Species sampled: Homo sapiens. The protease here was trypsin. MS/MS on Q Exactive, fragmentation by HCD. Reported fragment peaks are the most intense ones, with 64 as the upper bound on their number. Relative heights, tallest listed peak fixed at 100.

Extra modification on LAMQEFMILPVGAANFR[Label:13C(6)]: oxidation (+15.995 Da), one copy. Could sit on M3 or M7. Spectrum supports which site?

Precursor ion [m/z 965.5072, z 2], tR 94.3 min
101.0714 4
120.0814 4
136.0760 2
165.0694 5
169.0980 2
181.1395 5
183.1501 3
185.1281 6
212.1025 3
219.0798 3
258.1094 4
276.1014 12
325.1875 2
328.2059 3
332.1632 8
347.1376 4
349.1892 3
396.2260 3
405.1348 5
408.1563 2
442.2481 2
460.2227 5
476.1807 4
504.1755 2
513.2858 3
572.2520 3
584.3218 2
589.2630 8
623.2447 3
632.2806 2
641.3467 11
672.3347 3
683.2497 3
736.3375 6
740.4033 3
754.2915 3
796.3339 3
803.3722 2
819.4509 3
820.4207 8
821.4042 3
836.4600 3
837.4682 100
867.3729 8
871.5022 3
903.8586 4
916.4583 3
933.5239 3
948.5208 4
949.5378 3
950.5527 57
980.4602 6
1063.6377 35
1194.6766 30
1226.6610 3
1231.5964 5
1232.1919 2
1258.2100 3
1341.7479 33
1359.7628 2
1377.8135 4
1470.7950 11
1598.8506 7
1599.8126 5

Placement on M3 fits y11 at 1194.6766, y12 at 1341.7479 and y13 at 1470.7950; placement on M7 does not. The site of modification is M3; the peptide is LAM[Oxidation]QEFMILPVGAANFR[Label:13C(6)].

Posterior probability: 99%
Fragment annotation: 101.0714 (imm(Q)), 120.0814 (imm(F)), 181.1395 (y1), 185.1281 (b2), 219.0798 (internal-AM[Oxidation]), 258.1094 (internal-QE), 276.1014 (internal-M[Oxidation]Q), 325.1875 (internal-PVGA), 328.2059 (y2), 332.1632 (b3), 347.1376 (internal-AM[Oxidation]Q), 396.2260 (b4-CH4SO), 408.1563 (internal-EFM), 442.2481 (y3), 460.2227 (b4), 476.1807 (internal-AM[Oxidation]QE), 513.2858 (y4), 584.3218 (y5), 589.2630 (b5), 641.3467 (y6), 672.3347 (b6-CH4SO), 736.3375 (b6), 740.4033 (y7), 803.3722 (b7-CH4SO), 837.4682 (y8), 867.3729 (b7), 916.4583 (b8-CH4SO), 933.5239 (y9-NH3), 950.5527 (y9), 980.4602 (b8), 1063.6377 (y10), 1194.6766 (y11), 1341.7479 (y12), 1470.7950 (y13), 1598.8506 (y14)